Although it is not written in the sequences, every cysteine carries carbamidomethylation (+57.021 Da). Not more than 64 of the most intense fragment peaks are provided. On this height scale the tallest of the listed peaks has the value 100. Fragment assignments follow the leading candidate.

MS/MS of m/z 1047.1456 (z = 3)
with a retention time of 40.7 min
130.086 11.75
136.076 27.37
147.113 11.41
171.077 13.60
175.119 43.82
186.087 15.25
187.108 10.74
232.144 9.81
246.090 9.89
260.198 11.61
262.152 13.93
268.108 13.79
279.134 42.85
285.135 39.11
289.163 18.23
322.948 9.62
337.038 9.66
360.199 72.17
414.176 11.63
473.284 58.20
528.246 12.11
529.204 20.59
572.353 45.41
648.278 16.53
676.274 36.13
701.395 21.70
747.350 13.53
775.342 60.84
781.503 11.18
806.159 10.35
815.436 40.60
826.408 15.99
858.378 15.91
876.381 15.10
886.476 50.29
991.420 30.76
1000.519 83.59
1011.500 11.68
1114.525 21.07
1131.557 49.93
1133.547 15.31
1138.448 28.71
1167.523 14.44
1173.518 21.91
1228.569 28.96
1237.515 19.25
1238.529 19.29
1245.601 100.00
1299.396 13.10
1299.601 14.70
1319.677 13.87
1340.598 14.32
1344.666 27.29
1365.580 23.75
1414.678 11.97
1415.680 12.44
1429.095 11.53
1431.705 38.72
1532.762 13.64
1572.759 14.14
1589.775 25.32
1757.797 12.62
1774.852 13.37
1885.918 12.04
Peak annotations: y11 at 1245.60, y9 at 1000.52, y3 at 360.20, b6 at 775.34, y4 at 473.28, y8 at 886.48, y10 at 1131.56, y5 at 572.35, y1 at 175.12, y7 at 815.44, b2 at 285.14, y13 at 1431.71, b5 at 676.27, b8 at 991.42, y11-NH3 at 1228.57, b9 at 1138.45, y12 at 1344.67, y15 at 1589.78, b11 at 1365.58, b10-CH4SO at 1173.52, y6 at 701.40, y10-NH3 at 1114.53, b4 at 529.20, b10 iso1 at 1238.53, b10 at 1237.52, y2 at 289.16, a5 at 648.28, b7-H2O at 858.38, internal QG at 186.09, b7 at 876.38, y15-NH3 at 1572.76, y14 at 1532.76, a6 at 747.35, y18 at 1774.85, y13-NH3 iso1 at 1415.68, y13-NH3 at 1414.68, b3 at 414.18, internal SV at 187.11, internal NM at 246.09
Sequence: FHEDFVTDM[Oxidation]VQGGAGTSVNMNANEVIANR - high
Formula: C131H203N39O47S2
Monoisotopic mass: 3138.4135 Da
Precursor mass error: +0.5 ppm
Share of listed intensity explained: 77%
Bonds covered: 25 of 28
Neutral mass: 3138.415 Da
Order not fixed by the main ion series: F1-H2, G12-A14

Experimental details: Sample source (organism): Prevotella intermedia ATCC 25611 = DSM 20706. Experimental condition: strain: ATCC 25611. Enzymatic digestion was performed using trypsin. Instrument = Orbitrap Fusion Lumos.